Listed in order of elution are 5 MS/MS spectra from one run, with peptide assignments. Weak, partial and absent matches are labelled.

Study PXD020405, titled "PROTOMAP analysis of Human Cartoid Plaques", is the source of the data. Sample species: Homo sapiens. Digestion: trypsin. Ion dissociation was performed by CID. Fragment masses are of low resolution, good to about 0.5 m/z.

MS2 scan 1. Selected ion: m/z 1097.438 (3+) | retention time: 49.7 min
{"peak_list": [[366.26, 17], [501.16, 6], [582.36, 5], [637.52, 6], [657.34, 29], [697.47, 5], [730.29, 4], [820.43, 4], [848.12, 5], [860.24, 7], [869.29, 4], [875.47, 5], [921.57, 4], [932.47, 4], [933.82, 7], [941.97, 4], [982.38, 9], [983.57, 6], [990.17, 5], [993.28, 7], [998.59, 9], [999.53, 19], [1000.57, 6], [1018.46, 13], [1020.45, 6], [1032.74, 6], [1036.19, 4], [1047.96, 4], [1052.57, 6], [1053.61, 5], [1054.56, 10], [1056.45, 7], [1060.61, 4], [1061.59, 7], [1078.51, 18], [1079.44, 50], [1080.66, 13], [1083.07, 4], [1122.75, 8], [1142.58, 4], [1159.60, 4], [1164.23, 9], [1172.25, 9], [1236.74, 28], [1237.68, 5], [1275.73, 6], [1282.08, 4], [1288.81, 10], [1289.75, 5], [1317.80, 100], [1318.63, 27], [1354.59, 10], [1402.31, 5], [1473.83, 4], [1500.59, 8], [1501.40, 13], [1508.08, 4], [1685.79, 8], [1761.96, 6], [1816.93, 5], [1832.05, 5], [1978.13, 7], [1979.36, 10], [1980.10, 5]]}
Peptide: unknown

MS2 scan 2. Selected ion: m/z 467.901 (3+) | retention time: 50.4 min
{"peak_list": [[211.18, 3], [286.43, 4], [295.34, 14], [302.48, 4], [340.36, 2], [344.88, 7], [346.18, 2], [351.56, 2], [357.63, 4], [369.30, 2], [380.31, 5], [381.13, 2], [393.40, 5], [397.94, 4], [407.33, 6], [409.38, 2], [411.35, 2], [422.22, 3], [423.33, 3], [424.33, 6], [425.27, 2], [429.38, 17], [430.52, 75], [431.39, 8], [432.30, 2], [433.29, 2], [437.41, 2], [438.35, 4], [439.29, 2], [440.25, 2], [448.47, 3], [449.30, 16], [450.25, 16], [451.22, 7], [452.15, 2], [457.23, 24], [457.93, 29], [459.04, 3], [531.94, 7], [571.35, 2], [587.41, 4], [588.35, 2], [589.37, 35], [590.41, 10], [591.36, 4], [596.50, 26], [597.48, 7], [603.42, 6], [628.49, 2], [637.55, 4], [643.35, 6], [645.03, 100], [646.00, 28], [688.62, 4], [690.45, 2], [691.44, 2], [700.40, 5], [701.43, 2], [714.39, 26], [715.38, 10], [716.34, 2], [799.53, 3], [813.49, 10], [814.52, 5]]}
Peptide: LPEC[+57.0215]E[+14.0157]AVC[+57.0215]GKPK
Confidence in the match: 85%
Modifications: carbamidomethylation on C4, methylation on E5 and carbamidomethylation on C8
Order not fixed by the main ion series: C4-E5, G9-P11
Explained peaks: 211.18 -> b2, 295.34 -> y5++, 340.36 -> b3, 344.88 -> y6++, 380.31 -> y7++, 411.35 -> y4-H2O, 429.38 -> y4, 430.52 -> y11+++, 531.94 -> y9++, 589.37 -> y5, 590.41 -> y5 M+1, 596.50 -> y10++, 628.49 -> b11++, 643.35 -> b5, 645.03 -> y11++, 714.39 -> b6, 715.38 -> b6 M+1, 813.49 -> b7, 814.52 -> b7 M+1

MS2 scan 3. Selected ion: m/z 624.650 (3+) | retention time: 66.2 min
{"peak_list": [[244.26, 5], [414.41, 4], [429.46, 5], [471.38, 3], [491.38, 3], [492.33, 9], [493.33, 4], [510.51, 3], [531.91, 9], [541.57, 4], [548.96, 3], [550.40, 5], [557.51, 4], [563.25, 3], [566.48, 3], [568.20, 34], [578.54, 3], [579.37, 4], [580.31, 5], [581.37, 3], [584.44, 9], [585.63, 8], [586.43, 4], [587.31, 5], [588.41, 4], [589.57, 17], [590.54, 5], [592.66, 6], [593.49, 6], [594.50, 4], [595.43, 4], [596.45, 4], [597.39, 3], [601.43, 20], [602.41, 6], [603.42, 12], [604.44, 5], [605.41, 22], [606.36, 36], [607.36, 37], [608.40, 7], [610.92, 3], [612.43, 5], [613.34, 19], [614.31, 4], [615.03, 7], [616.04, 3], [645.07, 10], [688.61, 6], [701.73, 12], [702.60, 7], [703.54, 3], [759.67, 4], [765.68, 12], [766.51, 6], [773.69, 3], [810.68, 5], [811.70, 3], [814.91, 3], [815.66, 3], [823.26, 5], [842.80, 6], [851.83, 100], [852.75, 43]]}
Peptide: AVGDKLPEC[+57.0215]E[+14.0157]AVC[+57.0215]GKPK
Confidence in the match: 65%
Lower-ranked matches: AVGDKLPE[+14.0157]C[+57.0215]EAVC[+57.0215]GKPK (prob. 15%); AVGDKLPEC[+57.0215]EAVC[+57.0215]GK[+14.0157]PK (prob. 10%)
Explained peaks, taking the likeliest candidate: 244.26 -> y2, 429.46 -> y4, 471.38 -> b5, 531.91 -> y9++, 568.20 -> y15+++, 584.44 -> b6, 589.57 -> y5, 590.54 -> y5 M+1, 601.43 -> y16+++, 645.07 -> y11++, 688.61 -> y6, 701.73 -> y12++, 759.67 -> y7, 765.68 -> y13++, 810.68 -> b8, 811.70 -> b8 M+1, 851.83 -> y15++

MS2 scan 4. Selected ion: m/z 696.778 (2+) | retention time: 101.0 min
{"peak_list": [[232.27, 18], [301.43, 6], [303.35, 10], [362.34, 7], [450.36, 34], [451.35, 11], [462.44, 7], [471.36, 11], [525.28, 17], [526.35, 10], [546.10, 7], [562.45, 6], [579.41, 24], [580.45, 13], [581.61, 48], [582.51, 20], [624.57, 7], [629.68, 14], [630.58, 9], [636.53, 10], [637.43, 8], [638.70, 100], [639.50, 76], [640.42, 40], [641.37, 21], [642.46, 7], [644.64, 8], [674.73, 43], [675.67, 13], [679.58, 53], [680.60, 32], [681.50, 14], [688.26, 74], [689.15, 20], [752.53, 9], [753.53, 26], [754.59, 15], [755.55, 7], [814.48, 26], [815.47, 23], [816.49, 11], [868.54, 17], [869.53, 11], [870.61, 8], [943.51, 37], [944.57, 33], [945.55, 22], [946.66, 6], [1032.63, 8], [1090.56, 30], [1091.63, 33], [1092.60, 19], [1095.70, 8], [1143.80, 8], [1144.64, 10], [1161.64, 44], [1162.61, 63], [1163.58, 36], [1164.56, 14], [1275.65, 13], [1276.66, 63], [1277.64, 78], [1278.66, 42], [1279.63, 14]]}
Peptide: MTEYDC[+71.0371]EFANV
Confidence in the match: 90%
Modifications: propionamide on C6
Organism: Homo sapiens
Order not fixed by the main ion series: M1-E3
Explained peaks: 232.27 -> y2, 303.35 -> y3, 362.34 -> b3, 450.36 -> y4, 451.35 -> y4 M+1, 525.28 -> b4, 562.45 -> y5-NH3, 579.41 -> y5, 688.26 -> precursor-H2O++, 753.53 -> y6, 754.59 -> y6 M+1, 814.48 -> b6, 868.54 -> y7, 869.53 -> y7 M+1, 943.51 -> b7, 1090.56 -> b8, 1161.64 -> b9, 1275.65 -> b10

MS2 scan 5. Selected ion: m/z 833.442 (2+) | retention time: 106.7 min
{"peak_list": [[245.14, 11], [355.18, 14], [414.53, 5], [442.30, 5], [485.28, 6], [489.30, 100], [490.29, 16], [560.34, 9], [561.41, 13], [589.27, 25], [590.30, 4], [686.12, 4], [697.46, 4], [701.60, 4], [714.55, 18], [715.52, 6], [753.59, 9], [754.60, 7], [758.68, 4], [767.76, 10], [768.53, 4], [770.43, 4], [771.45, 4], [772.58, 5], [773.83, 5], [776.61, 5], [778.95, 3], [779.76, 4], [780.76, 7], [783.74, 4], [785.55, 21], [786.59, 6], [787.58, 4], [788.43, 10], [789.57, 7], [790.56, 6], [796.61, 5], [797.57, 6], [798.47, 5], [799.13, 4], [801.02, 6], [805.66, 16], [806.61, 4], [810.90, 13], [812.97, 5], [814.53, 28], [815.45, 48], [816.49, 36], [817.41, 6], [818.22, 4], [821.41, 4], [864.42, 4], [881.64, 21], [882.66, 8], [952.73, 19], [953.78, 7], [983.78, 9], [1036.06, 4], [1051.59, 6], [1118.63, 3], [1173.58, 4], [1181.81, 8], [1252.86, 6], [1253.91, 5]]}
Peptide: QGQETAVAPSLVAPALN
Confidence in the match: 35%
Explained peaks: 414.53 -> y4, 485.28 -> y5, 697.46 -> b7-NH3, 714.55 -> b7, 715.52 -> b7 M+1, 785.55 -> b8, 786.59 -> b8 M+1, 881.64 -> y9, 952.73 -> y10, 953.78 -> y10 M+1, 1181.81 -> b12, 1252.86 -> b13, 1253.91 -> b13 M+1